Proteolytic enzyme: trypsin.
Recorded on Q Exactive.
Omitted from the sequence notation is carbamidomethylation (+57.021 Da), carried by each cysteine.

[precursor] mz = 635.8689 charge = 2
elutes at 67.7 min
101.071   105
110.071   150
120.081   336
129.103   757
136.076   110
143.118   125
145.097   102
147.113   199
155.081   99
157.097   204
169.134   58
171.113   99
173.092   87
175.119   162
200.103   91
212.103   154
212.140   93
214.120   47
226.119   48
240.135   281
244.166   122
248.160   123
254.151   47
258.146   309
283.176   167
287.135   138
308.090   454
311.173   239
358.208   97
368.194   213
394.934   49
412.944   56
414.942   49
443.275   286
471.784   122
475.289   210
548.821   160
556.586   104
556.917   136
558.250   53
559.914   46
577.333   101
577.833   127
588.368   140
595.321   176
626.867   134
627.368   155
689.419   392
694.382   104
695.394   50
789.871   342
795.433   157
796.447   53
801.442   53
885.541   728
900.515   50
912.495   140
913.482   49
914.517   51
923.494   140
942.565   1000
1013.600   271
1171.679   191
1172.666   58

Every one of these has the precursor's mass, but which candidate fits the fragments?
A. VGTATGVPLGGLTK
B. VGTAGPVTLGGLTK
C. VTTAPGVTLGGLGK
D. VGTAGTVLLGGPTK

VGTAGPVTLGGLTK, candidate B. Matched fragment ions of the b and y series: 11 for A, 14 for B, 2 for C and 10 for D.

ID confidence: 0.90
Fragment annotation: 147.11 (y1+) | 248.16 (y2+) | 475.29 (y5+) | 588.37 (y6+) | 689.42 (y7+) | 885.54 (y9+) | 443.28 (y9++) | 942.57 (y10+) | 471.78 (y10++) | 1013.60 (y11+) | 1171.68 (y13+) | 157.10 (b2+) | 258.15 (b3+) | 796.45 (b9+) | 548.82 (y12-H2O++) | 577.33 (y13-H2O++) | 577.83 (y13-NH3++) | 240.14 (b3-H2O+) | 311.17 (b4-H2O+) | 368.19 (b5-H2O+) | 129.10 (a2+) | 626.87 (p-H2O++) | 627.37 (p-NH3++) | 143.12 (internal-LG-CO) | 145.10 (internal-TA-CO) | 155.08 (internal-GP) | 171.11 (internal-LG) | 173.09 (internal-TA) | 226.12 (internal-AGP) | 254.15 (internal-GPV) | 287.14 (internal-GTAG)